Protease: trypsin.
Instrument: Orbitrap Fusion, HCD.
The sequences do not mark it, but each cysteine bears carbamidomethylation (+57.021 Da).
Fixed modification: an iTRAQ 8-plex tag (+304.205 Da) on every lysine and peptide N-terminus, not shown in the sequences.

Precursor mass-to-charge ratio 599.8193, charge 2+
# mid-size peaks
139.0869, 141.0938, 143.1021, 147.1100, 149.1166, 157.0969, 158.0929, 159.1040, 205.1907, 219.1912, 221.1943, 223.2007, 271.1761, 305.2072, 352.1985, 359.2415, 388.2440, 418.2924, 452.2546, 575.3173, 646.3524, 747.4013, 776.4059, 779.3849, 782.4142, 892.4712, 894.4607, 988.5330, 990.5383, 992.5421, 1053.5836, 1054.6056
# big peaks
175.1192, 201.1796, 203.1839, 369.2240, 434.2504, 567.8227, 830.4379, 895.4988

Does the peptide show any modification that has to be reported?
Yes, the peptide has oxidation on M1.

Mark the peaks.
158.0929 -> y1-NH3; 175.1192 -> y1; 271.1761 -> y2-NH3; 359.2415 -> y3; 452.2546 -> b1; 567.8227 -> prec-CH4SO^2; 575.3173 -> y5; 646.3524 -> y6; 747.4013 -> y7; 776.4059 -> b5-CH4SO

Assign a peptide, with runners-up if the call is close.
M[Oxidation]TASEALR
Match confidence: confident

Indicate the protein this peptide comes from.
Titin (A0A480SN35), residues 26269 to 26276; number of other genes with the same peptide: 18.